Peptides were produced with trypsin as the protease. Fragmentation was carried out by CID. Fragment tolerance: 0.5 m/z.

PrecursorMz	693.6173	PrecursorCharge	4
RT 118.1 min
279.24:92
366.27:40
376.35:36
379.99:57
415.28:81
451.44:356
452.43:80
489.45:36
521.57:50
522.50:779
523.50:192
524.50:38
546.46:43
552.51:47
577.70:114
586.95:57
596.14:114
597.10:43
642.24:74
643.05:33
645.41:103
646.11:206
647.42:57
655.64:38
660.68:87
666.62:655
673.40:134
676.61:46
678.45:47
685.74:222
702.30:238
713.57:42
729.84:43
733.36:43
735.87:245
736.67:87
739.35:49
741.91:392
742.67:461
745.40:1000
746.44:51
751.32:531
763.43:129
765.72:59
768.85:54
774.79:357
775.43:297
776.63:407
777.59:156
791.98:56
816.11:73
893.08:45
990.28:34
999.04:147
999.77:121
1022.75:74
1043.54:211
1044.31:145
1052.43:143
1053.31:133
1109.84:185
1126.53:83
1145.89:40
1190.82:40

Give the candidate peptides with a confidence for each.
[TMTpro]-AIGTEPDSDVLSEIM[Oxidation]HSFAK[TMTpro]
P(correct): 99%

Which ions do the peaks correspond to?
- 451.44: y1
- 522.50: y2
- 577.70: y7++
- 685.74: y9++
- 741.91: y10++
- 376.35: b1
- 489.45: b2
- 546.46: b3
- 647.42: b4
- 776.63: b5
- 1190.82: b9
- 645.41: b10++
- 702.30: b11++
- 745.40: b12++
- 1052.43: b17++
- 1022.75: y6-H2O
- 999.77: b16-H2O++
- 452.43: y1 isotope
- 523.50: y2 isotope
- 777.59: b5 isotope

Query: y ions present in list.
y1, y2, y7, y9 and y10.

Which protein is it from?
Importin-5 (IPO5, O00410), residues 756 to 775.

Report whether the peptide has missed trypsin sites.
None present.